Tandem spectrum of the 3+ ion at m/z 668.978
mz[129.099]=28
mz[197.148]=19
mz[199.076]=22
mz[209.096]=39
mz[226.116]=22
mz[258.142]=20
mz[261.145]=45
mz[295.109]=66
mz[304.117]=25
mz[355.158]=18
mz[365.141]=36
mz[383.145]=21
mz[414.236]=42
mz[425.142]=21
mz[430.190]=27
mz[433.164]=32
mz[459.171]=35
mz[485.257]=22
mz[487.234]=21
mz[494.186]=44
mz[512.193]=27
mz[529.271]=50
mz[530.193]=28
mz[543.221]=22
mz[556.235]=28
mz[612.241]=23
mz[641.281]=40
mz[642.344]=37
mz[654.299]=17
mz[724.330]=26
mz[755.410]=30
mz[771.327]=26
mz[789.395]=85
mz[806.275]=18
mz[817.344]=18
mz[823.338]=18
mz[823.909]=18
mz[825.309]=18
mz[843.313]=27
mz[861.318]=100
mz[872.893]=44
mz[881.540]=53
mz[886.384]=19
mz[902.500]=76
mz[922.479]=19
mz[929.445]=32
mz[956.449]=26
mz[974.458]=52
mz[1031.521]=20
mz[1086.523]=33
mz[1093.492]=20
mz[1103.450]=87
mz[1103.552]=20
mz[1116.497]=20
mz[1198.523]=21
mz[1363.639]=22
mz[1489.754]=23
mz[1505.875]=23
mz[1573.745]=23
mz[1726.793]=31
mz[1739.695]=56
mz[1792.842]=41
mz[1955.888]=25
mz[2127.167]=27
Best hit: EPSSEESDLEIDKEGVIE
Posterior probability: 0.90
Mods: none; Calculated mass: 2003.9059 Da; Matched intensity: 34%; Cleavages seen: 6 of 17; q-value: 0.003
Identified fragments:
- 209.10: b2-H2O
- 261.15: y2
- 304.12: internal SSE
- 414.24: internal KEGV
- 512.19: b5-H2O
- 789.40: y7
- 843.31: b8-H2O
- 861.32: b8
- 872.89: b16++
- 902.50: y8
- 929.45: b17++
- 1031.52: y9
- 1103.45: b10
- 1198.52: b11-H2O
- 1726.79: b16-H2O

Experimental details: The sample comes from Homo sapiens. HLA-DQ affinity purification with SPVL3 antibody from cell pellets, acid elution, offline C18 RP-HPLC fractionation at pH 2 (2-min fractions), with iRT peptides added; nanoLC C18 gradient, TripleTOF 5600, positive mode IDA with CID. Conditions of this sample: run type: fraction series; strain: IHW09023; material: HLA-homozygous B lymphoblastoid cells; medium: RPMI with 15% fetal bovine serum and sodium pyruvate; extract: HLA-DQ-bound peptides (SPVL3 antibody affinity eluate); fraction: RP-HPLC fraction 20. These are peptides measured without any protease digest. Instrument | TripleTOF 5600.